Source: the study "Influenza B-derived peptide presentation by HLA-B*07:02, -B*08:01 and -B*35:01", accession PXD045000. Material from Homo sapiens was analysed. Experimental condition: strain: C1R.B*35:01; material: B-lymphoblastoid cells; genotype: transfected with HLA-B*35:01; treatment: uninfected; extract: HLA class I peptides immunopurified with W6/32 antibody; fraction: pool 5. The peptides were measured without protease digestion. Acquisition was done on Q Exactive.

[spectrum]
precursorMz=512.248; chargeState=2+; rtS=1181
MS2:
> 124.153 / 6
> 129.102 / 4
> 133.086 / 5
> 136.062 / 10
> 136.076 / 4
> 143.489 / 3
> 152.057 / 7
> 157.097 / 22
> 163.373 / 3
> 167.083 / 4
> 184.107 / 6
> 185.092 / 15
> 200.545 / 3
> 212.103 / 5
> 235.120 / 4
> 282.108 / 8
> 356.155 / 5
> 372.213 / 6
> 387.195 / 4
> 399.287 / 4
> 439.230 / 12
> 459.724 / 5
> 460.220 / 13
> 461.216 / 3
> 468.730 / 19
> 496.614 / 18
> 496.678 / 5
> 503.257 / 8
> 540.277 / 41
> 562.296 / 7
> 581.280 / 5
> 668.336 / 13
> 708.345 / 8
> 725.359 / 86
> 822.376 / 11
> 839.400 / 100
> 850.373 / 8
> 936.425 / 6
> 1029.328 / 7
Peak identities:
| m/z | ion |
|---|---|
| 136.076 | immonium Y |
| 157.097 | a2 |
| 167.083 | b2-H2O |
| 184.107 | int. PN-CO |
| 185.092 | b2 |
| 212.103 | int. PN |
| 282.108 | b3-NH3 |
| 356.155 | b4 |
| 439.230 | y3 |
| 459.724 | y8-H2O 2+ |
| 460.220 | y8-NH3 2+ |
| 468.730 | y8 2+ |
| 540.277 | y4 |
| 668.336 | y5 |
| 725.359 | y6 |
| 822.376 | y7-NH3 |
| 839.400 | y7 |
Ranking:
1) SPNGQTTRY: confident
Modified residues: none | Chemical formula: C42H66N14O16 | Calculated monoisotopic mass: 1022.4781 Da | Explained intensity: 73% | Cleavages seen: 6 of 8 | Source protein: Serine/threonine-protein kinase PLK4 (PLK4, O00444) | Residues: 930-938 | Taxon: Homo sapiens | Precursor neutral mass: 1022.481 Da | Stretches of unproven order: T7-Y9